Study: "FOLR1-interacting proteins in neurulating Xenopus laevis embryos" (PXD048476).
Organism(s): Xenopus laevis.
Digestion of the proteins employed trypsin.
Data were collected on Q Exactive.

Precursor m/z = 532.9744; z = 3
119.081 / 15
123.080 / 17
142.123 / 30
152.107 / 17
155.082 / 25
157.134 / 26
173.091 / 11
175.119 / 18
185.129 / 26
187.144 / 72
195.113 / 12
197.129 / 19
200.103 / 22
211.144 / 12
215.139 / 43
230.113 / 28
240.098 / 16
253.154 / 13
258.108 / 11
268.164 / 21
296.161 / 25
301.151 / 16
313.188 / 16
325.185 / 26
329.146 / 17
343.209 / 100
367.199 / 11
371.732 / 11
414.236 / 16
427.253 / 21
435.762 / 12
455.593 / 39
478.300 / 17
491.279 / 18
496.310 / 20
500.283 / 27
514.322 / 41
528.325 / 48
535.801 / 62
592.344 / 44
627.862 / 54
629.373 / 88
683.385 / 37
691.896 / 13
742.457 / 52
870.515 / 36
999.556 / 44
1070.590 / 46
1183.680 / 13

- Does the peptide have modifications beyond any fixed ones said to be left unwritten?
  Affirmative: carbamidomethylation on K11.

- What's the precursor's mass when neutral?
  First m/z − 1.00728, then × 3: 1595.901 Da.

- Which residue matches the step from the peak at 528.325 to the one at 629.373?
  It works out to 101.048, which fits threonine (T) (residue mass 101.048).

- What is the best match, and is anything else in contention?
  LTQALAEQLTK(cam)PAR
Confidence: 0.90

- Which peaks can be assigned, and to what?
  AL-CO internal = 157.134, y1 = 175.119, AL internal = 185.129, a2 = 187.144, b2-H2O = 197.129, QA internal = 200.103, b2 = 215.139, TQ internal = 230.113, EQ-H2O internal = 240.098, EQ internal = 258.108, TQA internal = 301.151, QAL internal = 313.188, b3-H2O = 325.185, AEQ internal = 329.146, y3 = 343.209, y6²⁺ = 371.732, b4 = 414.236, y7-NH3²⁺ = 427.253, y7²⁺ = 435.762, y8-H2O²⁺ = 491.279, y8²⁺ = 500.283, y4 = 528.325, y9²⁺ = 535.801, y10²⁺ = 592.344, b11²⁺ = 627.862, y5 = 629.373, y12²⁺ = 691.896, y6 = 742.457, y7 = 870.515, y8 = 999.556, y9 = 1070.590, y10 = 1183.680

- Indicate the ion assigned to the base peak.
  m/z 343.209 is y3: the last 3 residues (PAR), charge 1+.

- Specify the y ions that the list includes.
  y1, y3, y4, y5, y6, y7, y8, y9, y10 and y12.